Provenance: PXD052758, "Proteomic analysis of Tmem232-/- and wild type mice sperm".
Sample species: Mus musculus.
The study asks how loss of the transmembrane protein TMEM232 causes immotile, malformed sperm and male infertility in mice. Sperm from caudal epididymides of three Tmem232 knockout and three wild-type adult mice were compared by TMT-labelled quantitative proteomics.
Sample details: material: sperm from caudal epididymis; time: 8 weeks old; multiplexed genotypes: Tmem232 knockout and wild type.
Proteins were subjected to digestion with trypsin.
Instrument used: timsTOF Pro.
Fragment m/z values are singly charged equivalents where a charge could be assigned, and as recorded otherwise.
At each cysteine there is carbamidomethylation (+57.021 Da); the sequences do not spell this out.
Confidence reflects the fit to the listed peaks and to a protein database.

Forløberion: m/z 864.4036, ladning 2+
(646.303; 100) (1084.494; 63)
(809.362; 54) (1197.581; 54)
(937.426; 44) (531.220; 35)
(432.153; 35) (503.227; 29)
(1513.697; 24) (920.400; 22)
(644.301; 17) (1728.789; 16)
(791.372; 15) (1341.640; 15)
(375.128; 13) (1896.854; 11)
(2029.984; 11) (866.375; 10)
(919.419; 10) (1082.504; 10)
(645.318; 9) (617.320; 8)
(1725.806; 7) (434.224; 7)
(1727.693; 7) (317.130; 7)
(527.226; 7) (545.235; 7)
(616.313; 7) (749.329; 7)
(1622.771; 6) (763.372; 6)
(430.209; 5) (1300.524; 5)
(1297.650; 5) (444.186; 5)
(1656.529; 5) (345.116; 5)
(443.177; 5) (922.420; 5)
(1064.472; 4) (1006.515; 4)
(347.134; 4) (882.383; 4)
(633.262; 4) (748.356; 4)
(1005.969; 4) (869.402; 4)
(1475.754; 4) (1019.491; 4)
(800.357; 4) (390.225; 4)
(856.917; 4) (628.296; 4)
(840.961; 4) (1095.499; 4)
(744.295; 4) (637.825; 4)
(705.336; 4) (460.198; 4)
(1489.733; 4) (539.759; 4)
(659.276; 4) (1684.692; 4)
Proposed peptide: DVCGVLFQYPDTEGK
Confidence: secure
Modified residues: only the fixed ones
Formula: C76H114N18O26S
Calculated mass: 1726.7872 Da
Precursor error: +3.1 ppm
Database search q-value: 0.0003
Organism: Mus musculus
Neutral mass: 1726.793 Da
Residues whose order the peaks leave open: D1-V2, P10-D11, T12-K15
Fragment assignments: 434.224 = y4+ | 646.303 = y6+ | 809.362 = y7+ | 937.426 = y8+ | 1084.494 = y9+ | 1197.581 = y10+ | 1513.697 = y13+ | 375.128 = b3+ | 432.153 = b4+ | 531.220 = b5+ | 644.301 = b6+ | 791.372 = b7+ | 919.419 = b8+ | 1082.504 = b9+ | 628.296 = y6-H2O+ | 920.400 = y8-NH3+ | 748.356 = y13-H2O++ | 1064.472 = b9-H2O+ | 347.134 = a3+ | 503.227 = a5+ | 616.313 = a6+ | 430.209 = int. CGVL | 443.177 = int. PDTE